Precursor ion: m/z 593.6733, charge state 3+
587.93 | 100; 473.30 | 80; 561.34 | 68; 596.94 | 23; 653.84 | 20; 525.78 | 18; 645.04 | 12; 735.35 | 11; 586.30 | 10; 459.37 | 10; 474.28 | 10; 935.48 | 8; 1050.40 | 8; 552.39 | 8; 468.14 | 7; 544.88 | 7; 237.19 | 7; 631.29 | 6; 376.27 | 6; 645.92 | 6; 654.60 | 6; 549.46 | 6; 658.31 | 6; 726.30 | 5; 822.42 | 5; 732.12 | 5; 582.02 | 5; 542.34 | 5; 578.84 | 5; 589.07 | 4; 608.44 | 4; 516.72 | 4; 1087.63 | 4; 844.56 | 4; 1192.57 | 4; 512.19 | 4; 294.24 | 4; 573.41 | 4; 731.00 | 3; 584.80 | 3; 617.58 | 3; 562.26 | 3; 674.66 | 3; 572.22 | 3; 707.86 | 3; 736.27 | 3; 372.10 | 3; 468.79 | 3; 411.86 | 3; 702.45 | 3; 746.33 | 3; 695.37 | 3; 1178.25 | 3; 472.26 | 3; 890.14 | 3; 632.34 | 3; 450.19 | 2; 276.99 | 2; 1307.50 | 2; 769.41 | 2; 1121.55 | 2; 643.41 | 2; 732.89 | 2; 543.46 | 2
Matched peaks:
- 376.27: y1 +K[TMT6plex]
- 473.30: y2 +P
- 237.19: y2^2
- 658.31: y4 +AN
- 844.56: y6 +DA
- 735.35: b5
- 822.42: b6 +S
- 411.86: b6^2
- 935.48: b7 +L
- 1050.40: b8 +D
- 525.78: b8^2
- 1121.55: b9 +A
- 561.34: b9^2
- 1192.57: b10 +A
- 596.94: b10^2
- 653.84: b11^2 +N
- 702.45: b12^2 +P
- 516.72: b8-H2O^2
- 645.04: b11-H2O^2
- 459.37: b7-H2O^2 or a3
- 474.28: y2 13C
- 736.27: b5 13C
Candidates, best first:
1) [TMT6plex]-SLGTFSLDAANPK[TMT6plex] (99%)
Mods: a TMT 6/10/11-plex tag on the N-terminus and a TMT 6/10/11-plex tag on K13 | Chemical formula: C74[13C]8H133N17[15N]2O24 | Precursor mass error: +0.0 ppm | Share of listed intensity explained: 54% | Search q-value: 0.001 | Source protein: Laminin subunit alpha-5 (LAMA5, O15230) | Residues: 1611-1623 | Organism: Homo sapiens | Measured neutral mass: 1777.998 Da | Residues the ladder does not order: S1-F5

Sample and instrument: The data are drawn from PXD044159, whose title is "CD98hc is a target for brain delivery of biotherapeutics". organism=Homo sapiens. Proteolytic enzyme: trypsin. The instrument was Orbitrap Fusion, and the fragmentation method was CID. Low-resolution MS/MS; allow 0.5 m/z on fragment masses.